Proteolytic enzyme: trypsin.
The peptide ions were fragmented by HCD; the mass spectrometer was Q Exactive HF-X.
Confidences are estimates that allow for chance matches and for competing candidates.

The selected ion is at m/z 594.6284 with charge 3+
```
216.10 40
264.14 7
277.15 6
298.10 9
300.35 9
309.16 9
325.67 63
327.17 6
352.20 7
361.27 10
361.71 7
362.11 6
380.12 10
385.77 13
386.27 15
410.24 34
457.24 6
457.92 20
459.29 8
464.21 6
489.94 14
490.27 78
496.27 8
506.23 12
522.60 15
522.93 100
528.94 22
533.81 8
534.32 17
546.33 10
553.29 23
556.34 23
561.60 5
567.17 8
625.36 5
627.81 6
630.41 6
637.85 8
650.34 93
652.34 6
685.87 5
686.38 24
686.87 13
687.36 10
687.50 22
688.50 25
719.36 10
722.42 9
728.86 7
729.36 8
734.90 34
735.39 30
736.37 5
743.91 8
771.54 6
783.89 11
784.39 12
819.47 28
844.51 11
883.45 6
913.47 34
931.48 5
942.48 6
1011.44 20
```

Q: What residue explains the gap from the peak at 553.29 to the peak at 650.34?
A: That is a gap of 97.05, so it matches proline (P) (residue mass 97.05).

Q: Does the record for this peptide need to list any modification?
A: Yes, it has a SILAC label on K7, phosphorylation on S10 and a heavy SILAC label on R16.

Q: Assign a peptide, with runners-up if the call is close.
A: TNPPTQK[+4.0251]PPS[+79.9663]PPMSGR[+6.0201]
How sure: 0.99

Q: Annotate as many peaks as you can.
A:
mz,ion
553.29,y5
277.15,y5++
650.34,y6
325.67,y6++
1011.44,y9
506.23,y9++
783.89,y14++
522.93,y14+++
216.10,b2
719.36,y7-H3PO4
913.47,y9-H3PO4
457.24,y9-H3PO4++
627.81,y11-NH3++
637.85,y12-H3PO4++
686.38,y13-H3PO4++
734.90,y14-H3PO4++
309.16,internal-NPP
327.17,internal-PTQ
362.11,internal-PPS[+79.9663]
459.29,internal-PTQK[+4.0251]
556.34,internal-PPTQK[+4.0251]
784.39,y14++ iso1